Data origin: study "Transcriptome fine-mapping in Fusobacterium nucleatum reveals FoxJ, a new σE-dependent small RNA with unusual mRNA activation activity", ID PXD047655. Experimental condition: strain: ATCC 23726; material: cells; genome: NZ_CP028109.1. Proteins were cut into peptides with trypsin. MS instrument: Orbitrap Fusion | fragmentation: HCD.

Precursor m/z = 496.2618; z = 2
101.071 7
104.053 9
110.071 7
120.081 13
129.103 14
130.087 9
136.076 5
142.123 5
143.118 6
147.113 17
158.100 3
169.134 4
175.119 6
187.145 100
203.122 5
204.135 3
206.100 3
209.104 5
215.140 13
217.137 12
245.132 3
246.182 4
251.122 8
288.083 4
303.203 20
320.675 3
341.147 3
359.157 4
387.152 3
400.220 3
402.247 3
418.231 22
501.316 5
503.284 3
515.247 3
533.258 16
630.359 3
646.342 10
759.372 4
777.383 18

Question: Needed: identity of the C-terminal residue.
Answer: That is lysine (K).

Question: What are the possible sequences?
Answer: TIMIDN(deam)GVK
Conf.: 99%
Alternatives: none

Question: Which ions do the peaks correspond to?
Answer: 187.145 = a2, 418.231 = y4, 303.203 = y3, 777.383 = y7, 147.113 = y1, 533.258 = y5, 129.103 = y1-H2O, 215.140 = b2, 217.137 = internal IM-CO, 646.342 = y6, 104.053 = imm. M, 130.087 = y1-NH3, 246.182 = y2, 759.372 = y7-H2O, 288.083 = internal DN(deam)G, 515.247 = y5-H2O, 400.220 = y4-H2O, 387.152 = internal DN(deam)GV, 245.132 = internal IM